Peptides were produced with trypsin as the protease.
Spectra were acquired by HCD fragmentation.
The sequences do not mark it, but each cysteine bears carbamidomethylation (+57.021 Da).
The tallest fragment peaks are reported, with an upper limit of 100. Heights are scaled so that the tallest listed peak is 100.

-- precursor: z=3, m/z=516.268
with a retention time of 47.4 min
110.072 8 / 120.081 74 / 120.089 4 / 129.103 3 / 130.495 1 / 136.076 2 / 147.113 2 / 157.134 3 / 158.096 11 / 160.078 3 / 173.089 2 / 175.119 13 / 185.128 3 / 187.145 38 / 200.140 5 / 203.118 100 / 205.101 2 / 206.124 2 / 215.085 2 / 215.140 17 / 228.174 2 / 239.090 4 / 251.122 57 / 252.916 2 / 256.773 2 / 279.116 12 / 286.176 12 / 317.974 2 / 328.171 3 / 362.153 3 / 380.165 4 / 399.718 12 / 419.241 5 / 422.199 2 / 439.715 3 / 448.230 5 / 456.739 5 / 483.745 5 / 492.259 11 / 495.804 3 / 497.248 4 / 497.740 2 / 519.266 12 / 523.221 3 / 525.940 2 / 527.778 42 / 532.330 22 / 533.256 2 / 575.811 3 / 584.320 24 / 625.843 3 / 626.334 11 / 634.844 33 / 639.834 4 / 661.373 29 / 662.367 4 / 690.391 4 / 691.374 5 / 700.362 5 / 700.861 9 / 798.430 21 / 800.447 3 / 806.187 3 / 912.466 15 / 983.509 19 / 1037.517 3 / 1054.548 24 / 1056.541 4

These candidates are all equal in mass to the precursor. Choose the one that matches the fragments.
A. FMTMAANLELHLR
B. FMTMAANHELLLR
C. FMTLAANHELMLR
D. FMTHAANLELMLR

Result: C, FMTLAANHELMLR. How many b and y ions does each candidate match? 6 for A, 6 for B, 17 for C and 9 for D.

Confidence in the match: confident, 99%
Ion assignments: 110.072 = imm. H, 120.081 = imm. F, 157.134 = internal LA-CO, 175.119 = y(1), 185.128 = internal LA, 187.145 = internal TL-CO, 215.140 = internal TL, 251.122 = a(2), 279.116 = b(2), 286.176 = internal TLA, 362.153 = b(3)-H2O, 380.165 = b(3), 399.718 = y(6)^2, 419.241 = y(3), 448.230 = y(7)-NH3^2, 456.739 = y(7)^2, 483.745 = y(8)-NH3^2, 492.259 = y(8)^2, 519.266 = y(9)-NH3^2, 527.778 = y(9)^2, 532.330 = y(4), 575.811 = y(10)-NH3^2, 584.320 = y(10)^2, 625.843 = y(11)-H2O^2, 626.334 = y(11)-NH3^2, 634.844 = y(11)^2, 661.373 = y(5), 700.362 = y(12)^2, 700.861 = y(12)^2 13C, 798.430 = y(6), 912.466 = y(7), 983.509 = y(8), 1037.517 = y(9)-NH3, 1054.548 = y(9)